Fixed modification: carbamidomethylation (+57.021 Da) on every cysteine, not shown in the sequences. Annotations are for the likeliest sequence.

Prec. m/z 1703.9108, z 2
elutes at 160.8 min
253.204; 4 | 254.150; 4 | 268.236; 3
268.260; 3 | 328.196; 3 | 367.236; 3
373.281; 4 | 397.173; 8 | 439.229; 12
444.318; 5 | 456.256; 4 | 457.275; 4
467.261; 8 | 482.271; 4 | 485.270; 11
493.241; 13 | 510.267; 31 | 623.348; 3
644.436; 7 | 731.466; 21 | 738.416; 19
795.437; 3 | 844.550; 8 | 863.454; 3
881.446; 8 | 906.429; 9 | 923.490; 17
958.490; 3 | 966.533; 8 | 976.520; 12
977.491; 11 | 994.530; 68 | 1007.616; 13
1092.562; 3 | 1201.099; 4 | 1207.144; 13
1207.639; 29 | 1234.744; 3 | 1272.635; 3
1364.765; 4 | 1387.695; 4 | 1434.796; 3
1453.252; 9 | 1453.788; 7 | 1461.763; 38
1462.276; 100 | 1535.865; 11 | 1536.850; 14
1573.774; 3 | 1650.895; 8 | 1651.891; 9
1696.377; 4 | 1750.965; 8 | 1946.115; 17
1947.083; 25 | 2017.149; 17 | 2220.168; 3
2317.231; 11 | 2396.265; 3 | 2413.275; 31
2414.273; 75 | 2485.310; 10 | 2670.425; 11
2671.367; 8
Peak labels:
254.15 → int PGV
367.24 → int IPGV
373.28 → y_3
397.17 → int PPSD
439.23 → int PGVGQ
444.32 → y_4
457.28 → a_6
467.26 → b_6-H2O
485.27 → b_6
510.27 → int PGVGQA
644.44 → y_6
731.47 → y_7
738.42 → b_9
795.44 → b_10
844.55 → y_8
923.49 → b_11
966.53 → a_12
976.52 → b_12-H2O
977.49 → b_12-NH3
994.53 → b_12
1007.62 → y_9
1207.14 → y_23^2
1207.64 → y_23^2 M+1
1234.74 → y_11
1453.25 → y_29-NH3^2
1461.76 → y_29^2
1462.28 → y_29^2 M+1
1535.87 → y_14
1650.90 → y_15
1651.89 → y_15 M+1
2017.15 → y_19
2396.27 → y_23-NH3
2413.28 → y_23
2414.27 → y_23 M+1
ID: LGSGGIPGVGQAPPSDAPVVDTAEQVYISSLALLK [99%]
Chemical formula: C152H248N38O50; Calculated mass: 3405.8032 Da; Intensity explained: 76%; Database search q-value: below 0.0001; Taxon: Nematostella vectensis; Observed mass: 3405.807 Da; Residues the ladder does not order: L1-I6, P7-V9, P13-D16, A17-V20, T22-E24, Q25-V26, S30-L31, L33-K35

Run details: Sampled organism(s): Nematostella vectensis. Proteolytic enzyme: trypsin. Fragment spectra were generated by HCD and measured on Q Exactive.